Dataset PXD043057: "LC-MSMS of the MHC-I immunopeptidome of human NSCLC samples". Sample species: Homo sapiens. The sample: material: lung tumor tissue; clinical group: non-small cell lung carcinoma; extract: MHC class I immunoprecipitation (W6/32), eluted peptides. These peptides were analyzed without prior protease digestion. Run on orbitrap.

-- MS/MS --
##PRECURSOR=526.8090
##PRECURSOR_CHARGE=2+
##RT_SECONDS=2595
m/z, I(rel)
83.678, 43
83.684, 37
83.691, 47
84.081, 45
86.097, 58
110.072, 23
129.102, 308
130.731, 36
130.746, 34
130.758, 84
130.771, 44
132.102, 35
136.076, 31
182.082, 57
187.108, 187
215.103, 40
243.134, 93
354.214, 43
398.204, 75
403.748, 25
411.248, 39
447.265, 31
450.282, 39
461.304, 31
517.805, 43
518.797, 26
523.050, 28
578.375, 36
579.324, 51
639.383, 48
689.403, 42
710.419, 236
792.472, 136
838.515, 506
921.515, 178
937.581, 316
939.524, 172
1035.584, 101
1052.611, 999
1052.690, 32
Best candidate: DVKAKLHEL
Certainty: confident
Other contenders: n/a
Chemical formula: C47H81N13O14
Calculated mass: 1051.6026 Da
Mass error: +0.8 ppm
Matched intensity: 70%
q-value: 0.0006
Protein match: Spectrin alpha chain, non-erythrocytic 1 (SPTAN1, Q13813)
Residues: 860-868
Taxon: Homo sapiens
Observed mass: 1051.603 Da
Order not shown by the fragments: K5-L6
Interpreted peaks: 84.081 imm(K-17); 86.097 imm(L/I); 110.072 imm(H); 132.102 y1; 187.108 a2; 215.103 b2; 243.134 y2-18; 398.204 y3; 411.248 y7-17^2+; 450.282 internal-AKLH; 517.805 precursor-18^2+; 639.383 y5; 710.419 y6; 792.472 b7; 838.515 y7; 921.515 b8; 937.581 y8; 1052.611 precursor